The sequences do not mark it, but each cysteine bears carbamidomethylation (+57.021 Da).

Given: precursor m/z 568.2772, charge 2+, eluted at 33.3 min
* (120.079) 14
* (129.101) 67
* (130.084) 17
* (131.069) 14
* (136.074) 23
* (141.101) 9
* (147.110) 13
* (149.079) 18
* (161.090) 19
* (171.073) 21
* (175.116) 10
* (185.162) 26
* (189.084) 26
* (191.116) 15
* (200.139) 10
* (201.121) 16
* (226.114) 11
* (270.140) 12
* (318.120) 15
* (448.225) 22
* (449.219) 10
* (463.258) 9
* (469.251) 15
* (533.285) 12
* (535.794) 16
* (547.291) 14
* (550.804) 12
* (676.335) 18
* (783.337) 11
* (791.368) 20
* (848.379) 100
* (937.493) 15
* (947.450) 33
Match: STVGDEVLCR
How sure: almost certain, 99%
Mods: only the fixed ones
Elemental formula: C45H78N14O18S
Theoretical neutral mass: 1134.5339 Da
Backbone bonds with an ion: 7 of 9
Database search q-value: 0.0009
Neutral mass: 1134.540 Da
Order not fixed by the main ion series: S1-T2, L8-C9
Fragment ions: [(175.116, "y1"), (448.225, "y3"), (547.291, "y4"), (676.335, "y5"), (791.368, "y6"), (848.379, "y7"), (947.450, "y8"), (189.084, "b2"), (318.120, "y2-NH3"), (171.073, "b2-H2O"), (270.140, "b3-H2O"), (161.090, "a2"), (201.121, "internal-TV")]

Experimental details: The sample was prepared from Arabidopsis thaliana. Digestion enzyme: trypsin. Acquisition details: instrument Orbitrap Exploris 480, fragmentation HCD.